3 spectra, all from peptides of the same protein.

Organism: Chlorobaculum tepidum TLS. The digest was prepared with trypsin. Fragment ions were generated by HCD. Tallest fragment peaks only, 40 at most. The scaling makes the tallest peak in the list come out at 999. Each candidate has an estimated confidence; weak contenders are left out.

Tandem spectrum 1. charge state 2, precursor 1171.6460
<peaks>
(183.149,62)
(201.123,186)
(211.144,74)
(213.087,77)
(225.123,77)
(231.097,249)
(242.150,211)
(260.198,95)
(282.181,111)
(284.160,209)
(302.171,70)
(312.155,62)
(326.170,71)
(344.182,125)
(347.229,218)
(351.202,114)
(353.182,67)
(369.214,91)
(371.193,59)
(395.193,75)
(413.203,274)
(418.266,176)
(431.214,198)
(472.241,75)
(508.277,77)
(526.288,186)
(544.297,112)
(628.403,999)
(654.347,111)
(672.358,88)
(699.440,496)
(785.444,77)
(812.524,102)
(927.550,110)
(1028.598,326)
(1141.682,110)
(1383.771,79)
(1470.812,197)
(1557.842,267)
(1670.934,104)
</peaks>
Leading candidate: SLTELQLSSNQITDIAPLASLK [confident, 99%]
Explained peaks:
y6 628.403
y7 699.440
y10 1028.598
b4-H2O 413.203
y15 1557.842
int. TE 231.097
y3 347.229
int. LQ 242.150
b3-H2O 284.160
b4 431.214
y14 1470.812
b5-H2O 526.288
b2 201.123
y4 418.266
int. LTE 344.182
b5 544.297
b6-H2O 654.347
int. IAP 282.181
y9 927.550
y11 1141.682
y16 1670.934
y8 812.524
y2 260.198
int. PLAS 369.214
b6 672.358
y13 1383.771
b7 785.444
int. TE-H2O 213.087
int. TELQ 472.241
int. PL 211.144
int. LTE-H2O 326.170
b3 302.171
int. ELQ-H2O 353.182
int. PL-CO 183.149
int. ELQ 371.193

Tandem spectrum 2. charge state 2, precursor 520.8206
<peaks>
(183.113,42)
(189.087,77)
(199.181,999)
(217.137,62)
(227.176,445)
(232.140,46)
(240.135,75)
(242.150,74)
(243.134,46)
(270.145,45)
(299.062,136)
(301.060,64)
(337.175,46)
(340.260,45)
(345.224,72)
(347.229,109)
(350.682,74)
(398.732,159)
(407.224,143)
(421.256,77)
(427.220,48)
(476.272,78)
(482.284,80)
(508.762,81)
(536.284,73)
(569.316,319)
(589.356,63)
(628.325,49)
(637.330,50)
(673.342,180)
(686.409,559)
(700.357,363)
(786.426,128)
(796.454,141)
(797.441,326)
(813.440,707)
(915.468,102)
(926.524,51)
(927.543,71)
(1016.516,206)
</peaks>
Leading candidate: IIQPLESLK [confident, 99%]
Explained peaks:
a2 199.181
y6 686.409
b2 227.176
y7-NH3 797.441
y7-H2O(2+) 398.732
y7-H2O 796.454
y3 347.229
y4 476.272
int. IQ 242.150
y8 927.543
y5 589.356
int. PLES 427.220
int. LE 243.134
Probably co-isolated: STVGTVTEIHDFVR (3+), giving b2 189.087, y3 421.256, y4 536.284, y5 673.342, y6 786.426, y7 915.468, y8 1016.516

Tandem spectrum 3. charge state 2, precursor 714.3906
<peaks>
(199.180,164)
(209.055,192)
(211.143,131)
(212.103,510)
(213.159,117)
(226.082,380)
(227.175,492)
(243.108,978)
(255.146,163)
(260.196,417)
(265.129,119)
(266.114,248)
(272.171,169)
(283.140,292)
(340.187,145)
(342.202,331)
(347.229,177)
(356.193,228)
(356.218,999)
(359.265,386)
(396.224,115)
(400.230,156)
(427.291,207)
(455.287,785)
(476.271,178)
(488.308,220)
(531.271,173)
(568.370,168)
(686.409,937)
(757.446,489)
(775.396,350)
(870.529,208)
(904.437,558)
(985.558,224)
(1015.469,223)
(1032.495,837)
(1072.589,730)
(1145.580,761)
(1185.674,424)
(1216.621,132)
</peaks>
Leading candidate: NQISDIAPLESLK [confident, 99%]
Explained peaks:
b2 243.108
y6 686.409
y10 1072.589
y7 757.446
y11 1185.674
y2 260.196
b2-NH3 226.082
b3 356.193
y9 985.558
y8 870.529
y4 476.271
y3 347.229
int. PLE 340.187

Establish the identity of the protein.
non-specific serine/threonine protein kinase (CT1526, Q8KC98).

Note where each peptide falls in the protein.
IIQPLESLK (55-63), SLTELQLSSNQITDIAPLASLK (130-151), NQISDIAPLESLK (205-217).

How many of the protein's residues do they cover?
The peptides cover 44 of the 1102 residues, i.e. 4%.